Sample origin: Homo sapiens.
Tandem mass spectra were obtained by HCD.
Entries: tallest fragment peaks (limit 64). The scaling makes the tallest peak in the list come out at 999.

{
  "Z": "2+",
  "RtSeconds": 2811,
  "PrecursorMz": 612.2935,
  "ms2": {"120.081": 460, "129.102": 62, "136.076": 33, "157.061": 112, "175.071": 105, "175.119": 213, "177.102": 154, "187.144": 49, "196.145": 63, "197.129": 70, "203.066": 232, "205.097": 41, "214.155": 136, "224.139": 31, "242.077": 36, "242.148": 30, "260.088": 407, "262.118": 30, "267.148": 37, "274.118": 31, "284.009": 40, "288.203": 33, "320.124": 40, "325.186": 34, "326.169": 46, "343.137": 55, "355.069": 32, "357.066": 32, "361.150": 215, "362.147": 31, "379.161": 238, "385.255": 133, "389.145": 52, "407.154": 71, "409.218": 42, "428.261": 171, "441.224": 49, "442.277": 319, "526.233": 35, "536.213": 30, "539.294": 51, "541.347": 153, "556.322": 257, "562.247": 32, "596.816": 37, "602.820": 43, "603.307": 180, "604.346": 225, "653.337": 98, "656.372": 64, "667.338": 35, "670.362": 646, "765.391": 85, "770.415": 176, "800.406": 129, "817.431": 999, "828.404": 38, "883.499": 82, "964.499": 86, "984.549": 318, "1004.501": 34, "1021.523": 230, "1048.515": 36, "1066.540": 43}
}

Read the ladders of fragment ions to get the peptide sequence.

Precursor neutral mass is 1222.572 Da (m/z 612.2935, charge state 2+).

y ions: C-terminus first, starting mass water plus a proton (19.018):
y1 175.119: +156.101 = R
y2 288.203: +113.084 = L/I
y3 385.255: +97.052 = P
y4 442.277: +57.022 = G
y5 556.322: +114.045 = N
y6 670.362: +114.040 = N
y7 817.431: +147.069 = F
y8 964.499: +147.068 = F
y9 1021.523: +57.024 = G
Delta (MH+ - last y): 202.06 = a gap (could be D + S, in either order)

Take a proton (1.007) as the start and read the b series from the N-terminus:
b2 203.066: +202.059 = a gap (could be A + M, or D + S, in either order)
b3 260.088: +57.022 = G
b4 407.154: +147.066 = F

Partial sequence: <gap 202.059>GFFNNGPLR. L stands for leucine or isoleucine, which have the same mass.

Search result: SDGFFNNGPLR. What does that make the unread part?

The gap of 202.059 is SD, calculated 202.059.
The peptide's calculated mass is 1222.573 Da.

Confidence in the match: firm
Peaks accounted for:
175.12 y1
288.20 y2
385.26 y3
442.28 y4
556.32 y5
670.36 y6
817.43 y7
409.22 y7^2+
964.50 y8
1021.52 y9
203.07 b2
260.09 b3
407.15 b4
539.29 y5-17
653.34 y6-17
800.41 y7-17
1004.50 y9-17
242.08 b3-18
389.15 b4-18
536.21 b5-18
175.07 a2
379.16 a4
177.10 int(GF-28)
205.10 int(GF)
262.12 int(FN)
320.12 int(DGF)
120.08 Imm-F